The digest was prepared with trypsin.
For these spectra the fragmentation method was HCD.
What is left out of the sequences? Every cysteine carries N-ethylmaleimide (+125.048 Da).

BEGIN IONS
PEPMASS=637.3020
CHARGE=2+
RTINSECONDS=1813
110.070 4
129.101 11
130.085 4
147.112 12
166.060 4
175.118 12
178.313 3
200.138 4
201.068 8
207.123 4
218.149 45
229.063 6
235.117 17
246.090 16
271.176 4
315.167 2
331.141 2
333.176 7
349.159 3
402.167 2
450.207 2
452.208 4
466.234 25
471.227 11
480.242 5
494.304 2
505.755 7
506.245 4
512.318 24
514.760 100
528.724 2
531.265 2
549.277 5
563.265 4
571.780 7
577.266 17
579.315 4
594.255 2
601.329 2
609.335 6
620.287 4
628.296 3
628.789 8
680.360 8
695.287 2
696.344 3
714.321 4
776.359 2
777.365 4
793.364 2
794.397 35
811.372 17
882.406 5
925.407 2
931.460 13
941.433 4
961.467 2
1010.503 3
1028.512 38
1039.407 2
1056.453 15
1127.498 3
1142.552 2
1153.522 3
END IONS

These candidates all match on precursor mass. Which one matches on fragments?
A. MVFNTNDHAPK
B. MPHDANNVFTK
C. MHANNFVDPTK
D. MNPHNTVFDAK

MNPHNTVFDAK (D).

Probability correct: 99%
Peak annotations:
- 110.070: immonium H
- 129.101: y_1-H2O
- 130.085: y_1-NH3
- 147.112: y_1
- 200.138: y_2-H2O
- 207.123: internal PH-CO
- 218.149: y_2
- 229.063: b_2-NH3
- 235.117: internal PH
- 246.090: b_2
- 315.167: y_3-H2O
- 333.176: y_3
- 349.159: internal NPH
- 450.207: internal PHNT
- 466.234: y_8(2+)
- 480.242: y_4
- 505.755: y_9-H2O(2+)
- 506.245: y_9-NH3(2+)
- 514.760: y_9(2+)
- 528.724: b_9(2+)
- 549.277: internal PHNTV
- 563.265: y_10-NH3(2+)
- 571.780: y_10(2+)
- 579.315: y_5
- 628.296: precursor-H2O(2+)
- 628.789: precursor-NH3(2+)
- 680.360: y_6
- 695.287: b_6
- 696.344: internal PHNTVF
- 776.359: b_7-H2O
- 777.365: y_7-NH3
- 794.397: y_7
- 931.460: y_8
- 941.433: b_8
- 1010.503: y_9-H2O
- 1028.512: y_9
- 1056.453: b_9
- 1127.498: b_10
- 1142.552: y_10